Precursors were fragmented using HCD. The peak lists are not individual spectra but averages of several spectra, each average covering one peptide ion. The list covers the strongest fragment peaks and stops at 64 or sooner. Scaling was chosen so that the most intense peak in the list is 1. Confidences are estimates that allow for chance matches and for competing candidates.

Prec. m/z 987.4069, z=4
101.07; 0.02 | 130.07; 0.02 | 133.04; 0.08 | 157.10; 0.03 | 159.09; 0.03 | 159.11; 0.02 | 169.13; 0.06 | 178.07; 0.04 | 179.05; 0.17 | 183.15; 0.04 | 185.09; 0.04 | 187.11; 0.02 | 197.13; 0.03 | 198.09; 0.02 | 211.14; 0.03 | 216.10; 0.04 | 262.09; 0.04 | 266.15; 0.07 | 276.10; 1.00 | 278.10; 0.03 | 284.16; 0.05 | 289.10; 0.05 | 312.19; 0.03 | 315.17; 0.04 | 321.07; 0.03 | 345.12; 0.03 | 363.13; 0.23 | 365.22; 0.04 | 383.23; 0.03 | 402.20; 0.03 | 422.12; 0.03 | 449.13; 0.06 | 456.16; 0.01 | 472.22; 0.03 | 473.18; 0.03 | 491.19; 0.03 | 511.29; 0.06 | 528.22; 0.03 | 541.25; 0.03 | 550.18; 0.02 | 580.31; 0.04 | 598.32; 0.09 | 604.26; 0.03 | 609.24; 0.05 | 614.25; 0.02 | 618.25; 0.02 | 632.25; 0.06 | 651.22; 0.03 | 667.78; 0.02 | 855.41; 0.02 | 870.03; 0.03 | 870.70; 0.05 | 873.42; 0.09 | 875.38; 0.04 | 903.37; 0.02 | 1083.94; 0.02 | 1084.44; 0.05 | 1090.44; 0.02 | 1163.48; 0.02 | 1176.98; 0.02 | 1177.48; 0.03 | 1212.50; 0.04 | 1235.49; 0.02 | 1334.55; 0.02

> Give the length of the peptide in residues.
Residue count: 33.

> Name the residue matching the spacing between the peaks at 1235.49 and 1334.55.
The interval measures 99.06 and matches valine (V), residue mass 99.07.

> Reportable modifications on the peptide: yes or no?
Yes. Modification(s): carbamidomethylation on C4, carbamidomethylation on C5, carbamidomethylation on C9, carbamidomethylation on C14, carbamidomethylation on C17, carbamidomethylation on C18, carbamidomethylation on C23, carbamidomethylation on C24 and carbamidomethylation on C33.

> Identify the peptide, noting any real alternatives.
1. PITC[Carbamidomethyl]C[Carbamidomethyl]PSSC[Carbamidomethyl]TAVVC[Carbamidomethyl]RPC[Carbamidomethyl]C[Carbamidomethyl]WATTC[Carbamidomethyl]C[Carbamidomethyl]QPVSVQSPC[Carbamidomethyl]	99%

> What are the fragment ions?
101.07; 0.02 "imm(Q)" | 130.07; 0.02 "none" | 133.04; 0.08 "imm(C(cam))" | 157.10; 0.03 "int(PS-CO)" | 159.09; 0.03 "imm(W)" | 159.11; 0.02 "int(VS-CO)" | 169.13; 0.06 "int(PV-CO)" | 178.07; 0.04 "none" | 179.05; 0.17 "y1" | 183.15; 0.04 "a2" | 185.09; 0.04 "int(PS)" | 187.11; 0.02 "int(VS)" | 197.13; 0.03 "int(PV)" | 198.09; 0.02 "int(QS-H2O)" | 211.14; 0.03 "b2" | 216.10; 0.04 "int(QS)" | 262.09; 0.04 "int(TC[Carbamidomethyl])" | 266.15; 0.07 "int(PVS-H2O)" | 276.10; 1.00 "y2" | 278.10; 0.03 "none" | 284.16; 0.05 "int(PVS)" | 289.10; 0.05 "int(C[Carbamidomethyl]Q)" | 312.19; 0.03 "b3" | 315.17; 0.04 "int(SVQ)" | 321.07; 0.03 "int(C[Carbamidomethyl]C[Carbamidomethyl])" | 345.12; 0.03 "y3-H2O" | 363.13; 0.23 "y3" | 365.22; 0.04 "none" | 383.23; 0.03 "int(PVSV)" | 402.20; 0.03 "int(SVQS)" | 422.12; 0.03 "int(TC[Carbamidomethyl]C[Carbamidomethyl])" | 449.13; 0.06 "int(C[Carbamidomethyl]C[Carbamidomethyl]Q)" | 456.16; 0.01 "none" | 472.22; 0.03 "b4" | 473.18; 0.03 "y4-H2O" | 491.19; 0.03 "y4" | 511.29; 0.06 "int(PVSVQ)" | 528.22; 0.03 "none" | 541.25; 0.03 "none" | 550.18; 0.02 "int(TC[Carbamidomethyl]C[Carbamidomethyl]Q)" | 580.31; 0.04 "none" | 598.32; 0.09 "int(PVSVQS)" | 604.26; 0.03 "a5" | 609.24; 0.05 "none" | 614.25; 0.02 "b5-H2O" | 618.25; 0.02 "none" | 632.25; 0.06 "b5" | 651.22; 0.03 "none" | 667.78; 0.02 "none" | 855.41; 0.02 "y8-H2O" | 870.03; 0.03 "none" | 870.70; 0.05 "none" | 873.42; 0.09 "y8" | 875.38; 0.04 "b15++" | 903.37; 0.02 "b8" | 1083.94; 0.02 "b18++" | 1084.44; 0.05 "b18++ M+1" | 1090.44; 0.02 "none" | 1163.48; 0.02 "none" | 1176.98; 0.02 "b19++" | 1177.48; 0.03 "y19++" | 1212.50; 0.04 "b20++" | 1235.49; 0.02 "b11" | 1334.55; 0.02 "b12"

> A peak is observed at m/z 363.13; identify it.
mz=363.13; ion=y3; description=the last 3 residues (SPC), charge 1+